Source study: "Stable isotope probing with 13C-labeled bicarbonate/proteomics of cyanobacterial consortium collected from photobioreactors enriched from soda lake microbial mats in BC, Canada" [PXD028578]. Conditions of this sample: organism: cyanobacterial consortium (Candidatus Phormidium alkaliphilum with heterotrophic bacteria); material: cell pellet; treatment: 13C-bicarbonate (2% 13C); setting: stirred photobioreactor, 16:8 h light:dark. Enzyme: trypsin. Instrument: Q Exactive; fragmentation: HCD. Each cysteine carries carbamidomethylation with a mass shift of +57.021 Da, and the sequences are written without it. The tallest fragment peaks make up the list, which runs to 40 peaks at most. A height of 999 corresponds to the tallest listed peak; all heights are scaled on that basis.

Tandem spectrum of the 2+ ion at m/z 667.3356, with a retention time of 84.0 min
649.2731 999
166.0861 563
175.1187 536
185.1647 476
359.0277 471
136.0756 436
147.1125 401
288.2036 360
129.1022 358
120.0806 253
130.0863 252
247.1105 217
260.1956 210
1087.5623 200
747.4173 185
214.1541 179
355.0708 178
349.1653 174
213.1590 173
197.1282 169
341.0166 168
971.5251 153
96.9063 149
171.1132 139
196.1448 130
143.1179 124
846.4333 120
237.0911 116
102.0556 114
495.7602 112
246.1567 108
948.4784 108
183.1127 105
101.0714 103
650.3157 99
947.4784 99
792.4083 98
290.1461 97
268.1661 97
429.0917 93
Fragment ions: 101.0714 -> immonium Q, 102.0556 -> immonium E, 129.1022 -> y1-H2O, 130.0863 -> y1-NH3, 147.1125 -> y1, 183.1127 -> b2-CH4SO, 247.1105 -> b2, 260.1956 -> y2, 1087.5623 -> y9
Suggested sequence: VM[Oxidation]EDQNEVLLK, 0.90
Monoisotopic mass: 1332.6595 Da | Explained intensity: 21% | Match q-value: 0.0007 | Neutral mass: 1332.657 Da | Residues the ladder does not order: V1-M2, E3-L9